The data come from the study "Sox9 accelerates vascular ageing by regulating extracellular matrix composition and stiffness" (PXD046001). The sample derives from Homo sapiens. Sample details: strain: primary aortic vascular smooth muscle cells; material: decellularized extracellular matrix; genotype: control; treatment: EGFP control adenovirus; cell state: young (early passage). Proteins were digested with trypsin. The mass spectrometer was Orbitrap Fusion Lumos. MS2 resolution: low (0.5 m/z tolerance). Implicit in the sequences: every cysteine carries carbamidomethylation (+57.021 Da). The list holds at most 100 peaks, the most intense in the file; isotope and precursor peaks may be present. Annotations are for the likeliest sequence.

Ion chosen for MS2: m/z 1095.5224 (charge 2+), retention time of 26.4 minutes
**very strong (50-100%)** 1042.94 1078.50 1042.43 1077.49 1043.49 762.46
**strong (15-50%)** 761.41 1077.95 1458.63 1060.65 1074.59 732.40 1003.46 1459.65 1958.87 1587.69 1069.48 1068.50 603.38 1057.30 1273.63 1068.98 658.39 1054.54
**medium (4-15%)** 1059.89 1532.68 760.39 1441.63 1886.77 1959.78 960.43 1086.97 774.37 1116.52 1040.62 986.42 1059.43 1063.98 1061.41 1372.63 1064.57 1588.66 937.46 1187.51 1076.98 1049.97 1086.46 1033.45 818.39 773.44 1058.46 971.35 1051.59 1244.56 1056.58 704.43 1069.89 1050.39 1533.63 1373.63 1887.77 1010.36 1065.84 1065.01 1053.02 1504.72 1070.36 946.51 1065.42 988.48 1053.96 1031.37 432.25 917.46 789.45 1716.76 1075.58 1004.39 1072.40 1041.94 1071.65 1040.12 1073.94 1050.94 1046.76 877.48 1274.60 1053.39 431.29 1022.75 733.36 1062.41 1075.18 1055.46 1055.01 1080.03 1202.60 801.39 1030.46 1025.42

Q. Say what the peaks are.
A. 658.39 = y6, 818.39 = y7, 946.51 = y8, 1003.46 = y9, 1074.59 = y10, 1202.60 = y11, 1273.63 = y12, 1458.63 = y14, 1587.69 = y15, 1886.77 = y18, 603.38 = b5, 732.40 = b6, 789.45 = b7, 917.46 = b8, 988.48 = b9, 1116.52 = b10, 1187.51 = b11, 1244.56 = b12, 1372.63 = b13, 1532.68 = b14, 1958.87 = b18, 801.39 = y7-NH3, 986.42 = y9-NH3, 1056.58 = y10-H2O, 1441.63 = y14-NH3, 704.43 = a6, 761.41 = a7, 960.43 = a9, 1504.72 = a14, 1086.46 = prec-H2O++, 733.36 = b6 isotope, 1004.39 = y9 isotope, 1274.60 = y12 isotope, 1373.63 = b13 isotope, 1459.65 = y14 isotope, 1533.63 = b14 isotope, 1588.66 = y15 isotope, 1887.77 = y18 isotope, 1959.78 = b18 isotope

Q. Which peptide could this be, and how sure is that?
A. FRGLEEGQAQAGQCPSLEGR, probability 99%

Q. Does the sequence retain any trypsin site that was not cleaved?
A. The missed-cleavage count is 1, with no cut after R2.

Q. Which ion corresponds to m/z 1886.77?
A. At m/z 1886.77: y18, corresponding to the last 18 residues (GLEEGQAQAGQCPSLEGR), charge 1+.

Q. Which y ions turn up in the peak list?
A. y6, y7, y8, y9, y10, y11, y12, y14, y15 and y18.